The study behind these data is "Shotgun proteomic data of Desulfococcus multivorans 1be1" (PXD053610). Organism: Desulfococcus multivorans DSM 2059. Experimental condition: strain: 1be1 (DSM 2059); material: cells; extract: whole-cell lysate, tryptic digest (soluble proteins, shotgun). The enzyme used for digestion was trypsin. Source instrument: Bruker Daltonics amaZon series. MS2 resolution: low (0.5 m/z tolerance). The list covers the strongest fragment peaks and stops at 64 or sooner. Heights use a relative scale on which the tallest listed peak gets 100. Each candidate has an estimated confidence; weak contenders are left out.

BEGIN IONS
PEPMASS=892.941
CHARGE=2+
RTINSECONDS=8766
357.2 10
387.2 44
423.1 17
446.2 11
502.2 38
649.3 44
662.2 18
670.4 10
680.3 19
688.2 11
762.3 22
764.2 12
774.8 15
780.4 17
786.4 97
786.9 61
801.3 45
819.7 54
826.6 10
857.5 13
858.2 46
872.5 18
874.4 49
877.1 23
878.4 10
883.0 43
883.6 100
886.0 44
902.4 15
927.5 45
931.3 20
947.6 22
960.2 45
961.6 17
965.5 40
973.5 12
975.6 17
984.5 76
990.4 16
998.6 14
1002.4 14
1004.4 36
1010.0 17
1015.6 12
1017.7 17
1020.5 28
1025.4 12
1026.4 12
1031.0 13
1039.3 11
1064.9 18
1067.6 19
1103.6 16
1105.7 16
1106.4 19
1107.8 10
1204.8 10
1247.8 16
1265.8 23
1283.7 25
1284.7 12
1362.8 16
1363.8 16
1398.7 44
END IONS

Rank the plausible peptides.
SGYDGTVTLEIFDPDR
ID confidence: almost certain, 99%

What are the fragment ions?
387.2 -> y3; 423.1 -> b4; 502.2 -> y4; 649.3 -> y5; 662.2 -> b7-18; 680.3 -> b7; 762.3 -> y6; 874.4 -> y7-17; 883.6 -> parent-18^2+; 1004.4 -> y8; 1105.7 -> y9; 1283.7 -> b12; 1284.7 -> b12 iso1; 1362.8 -> y12; 1363.8 -> y12 iso1; 1398.7 -> b13

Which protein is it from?
Xylose isomerase domain-containing protein TIM barrel (dsmv_1244, S7VFG8), residues 233 to 248.